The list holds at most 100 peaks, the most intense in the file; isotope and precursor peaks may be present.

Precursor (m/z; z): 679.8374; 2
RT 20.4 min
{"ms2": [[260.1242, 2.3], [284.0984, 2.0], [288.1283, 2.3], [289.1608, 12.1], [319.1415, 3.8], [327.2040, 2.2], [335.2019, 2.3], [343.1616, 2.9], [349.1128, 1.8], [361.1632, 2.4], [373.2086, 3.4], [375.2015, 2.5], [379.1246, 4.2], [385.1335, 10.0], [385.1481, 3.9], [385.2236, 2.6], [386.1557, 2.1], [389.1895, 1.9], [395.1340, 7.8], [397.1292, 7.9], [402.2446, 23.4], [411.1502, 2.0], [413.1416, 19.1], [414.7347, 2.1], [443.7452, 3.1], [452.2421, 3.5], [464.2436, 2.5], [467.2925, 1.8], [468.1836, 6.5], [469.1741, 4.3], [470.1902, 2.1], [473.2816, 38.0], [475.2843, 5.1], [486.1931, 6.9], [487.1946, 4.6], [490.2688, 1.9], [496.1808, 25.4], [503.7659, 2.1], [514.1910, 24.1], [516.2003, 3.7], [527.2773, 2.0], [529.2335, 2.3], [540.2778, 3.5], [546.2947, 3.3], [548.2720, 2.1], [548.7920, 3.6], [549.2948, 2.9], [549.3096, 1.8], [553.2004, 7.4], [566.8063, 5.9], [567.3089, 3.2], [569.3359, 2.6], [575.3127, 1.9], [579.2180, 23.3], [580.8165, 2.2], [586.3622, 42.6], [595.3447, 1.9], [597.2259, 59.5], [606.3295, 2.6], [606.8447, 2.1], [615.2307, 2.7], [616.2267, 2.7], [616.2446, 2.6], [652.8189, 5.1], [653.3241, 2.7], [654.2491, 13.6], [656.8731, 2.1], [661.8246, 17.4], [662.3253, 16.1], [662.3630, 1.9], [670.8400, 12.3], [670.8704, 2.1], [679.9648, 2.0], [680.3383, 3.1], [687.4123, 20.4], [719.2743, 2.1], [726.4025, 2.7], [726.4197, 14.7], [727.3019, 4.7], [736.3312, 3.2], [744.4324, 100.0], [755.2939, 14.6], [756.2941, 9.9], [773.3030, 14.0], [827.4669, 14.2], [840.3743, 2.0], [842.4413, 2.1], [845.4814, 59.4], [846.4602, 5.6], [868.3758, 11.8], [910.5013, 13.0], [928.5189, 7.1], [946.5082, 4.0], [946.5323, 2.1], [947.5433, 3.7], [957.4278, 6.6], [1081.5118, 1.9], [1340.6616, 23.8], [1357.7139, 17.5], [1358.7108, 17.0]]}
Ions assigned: y3 = 289.1608 | y4 = 402.2446 | y5 = 473.2816 | y6 = 586.3622 | y7 = 687.4123 | y8 = 744.4324 | y9 = 845.4814 | y10 = 946.5323 | y11^2+ = 566.8063 | b3 = 413.1416 | b4 = 514.1910 | b7 = 773.3030 | b9 = 957.4278 | y6-NH3 = 569.3359 | y7-H2O^2+ = 335.2019 | y8-H2O = 726.4197 | y9-H2O = 827.4669 | y9-NH3^2+ = 414.7347 | y10-H2O = 928.5189 | b3-H2O = 395.1340 | b4-H2O = 496.1808 | b5-H2O = 597.2259 | b6-H2O = 654.2491 | b7-H2O = 755.2939 | b8-H2O = 868.3758 | a3 = 385.1481 | a4 = 486.1931 | int. TTG = 260.1242 | int. TGTL = 373.2086 | a4 isotope = 487.1946 | y11^2+ isotope = 567.3089 | b7-H2O isotope = 756.2941
Best match: (pyro)-QDWTTGTLALGGR
ID confidence: near certain, 99%
Molecular formula: C59H91N17O20
Calculated monoisotopic mass: 1357.6626 Da
Precursor error: -1.8 ppm
Backbone bonds with an ion: 9 of 12
Neutral mass: 1357.660 Da
Order taken from the database: Q1-D2, G11-R13

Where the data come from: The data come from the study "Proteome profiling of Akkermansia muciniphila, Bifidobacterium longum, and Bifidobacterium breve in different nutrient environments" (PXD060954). Organism: Akkermansia muciniphila ATCC BAA-835. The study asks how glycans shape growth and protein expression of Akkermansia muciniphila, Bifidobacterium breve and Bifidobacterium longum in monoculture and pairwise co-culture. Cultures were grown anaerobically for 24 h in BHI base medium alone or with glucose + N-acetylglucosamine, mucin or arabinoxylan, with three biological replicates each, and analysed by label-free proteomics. Conditions of this sample: strain: ATCC BAA-835; treatment: monoculture; medium: BHI base medium; material: cell pellet; time: 24 h. The protease here was trypsin. Instrument = timsTOF Pro.